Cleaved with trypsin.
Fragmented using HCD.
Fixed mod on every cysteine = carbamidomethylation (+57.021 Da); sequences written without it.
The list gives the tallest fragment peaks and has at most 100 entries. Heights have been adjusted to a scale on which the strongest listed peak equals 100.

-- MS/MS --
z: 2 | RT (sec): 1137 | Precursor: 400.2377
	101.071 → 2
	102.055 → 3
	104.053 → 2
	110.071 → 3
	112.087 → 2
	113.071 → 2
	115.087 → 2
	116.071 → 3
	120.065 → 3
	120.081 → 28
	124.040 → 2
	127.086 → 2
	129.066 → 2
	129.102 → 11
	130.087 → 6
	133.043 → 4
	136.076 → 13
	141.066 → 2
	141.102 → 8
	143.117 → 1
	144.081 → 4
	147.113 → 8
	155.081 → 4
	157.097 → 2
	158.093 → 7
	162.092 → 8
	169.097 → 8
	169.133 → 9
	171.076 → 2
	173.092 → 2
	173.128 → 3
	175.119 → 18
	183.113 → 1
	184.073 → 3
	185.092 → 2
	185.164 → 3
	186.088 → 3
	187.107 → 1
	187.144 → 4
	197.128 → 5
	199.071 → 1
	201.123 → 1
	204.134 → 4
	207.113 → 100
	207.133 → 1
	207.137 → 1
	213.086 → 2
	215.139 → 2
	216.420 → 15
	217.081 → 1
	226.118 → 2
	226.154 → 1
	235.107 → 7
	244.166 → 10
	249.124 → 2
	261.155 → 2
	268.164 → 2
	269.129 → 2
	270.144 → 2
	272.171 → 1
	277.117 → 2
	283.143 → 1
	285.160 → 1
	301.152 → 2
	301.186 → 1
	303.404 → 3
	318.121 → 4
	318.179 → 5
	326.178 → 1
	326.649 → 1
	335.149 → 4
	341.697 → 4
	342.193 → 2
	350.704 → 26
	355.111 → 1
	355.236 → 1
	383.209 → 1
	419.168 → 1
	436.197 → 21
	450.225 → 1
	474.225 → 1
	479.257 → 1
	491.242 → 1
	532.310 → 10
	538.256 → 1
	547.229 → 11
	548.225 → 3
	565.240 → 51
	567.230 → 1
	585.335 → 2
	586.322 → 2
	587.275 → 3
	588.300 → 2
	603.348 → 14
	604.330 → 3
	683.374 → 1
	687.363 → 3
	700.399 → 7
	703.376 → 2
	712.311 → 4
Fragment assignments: y(7)^2+ 350.70, y(6) 603.35, y(1)-18 129.10, y(5) 532.31, a(2) 169.13, y(1) 147.11, y(7) 700.40, y(1)-17 130.09, y(3) 318.18, b(2) 197.13, y(7)-18^2+ 341.70, y(2) 204.13, y(6)-18 585.34, y(6)-17 586.32, y(7)-17^2+ 342.19, y(3)-17 301.15, b(3) 268.16, y(7)-17 683.37, y(2)-17 187.11
Best candidate: VPATINGK
Confidence: almost certain, 99%
Monoisotopic mass: 798.4600 Da; Precursor error: +1.1 ppm; Bonds covered: 6 of 7; Observed mass: 798.461 Da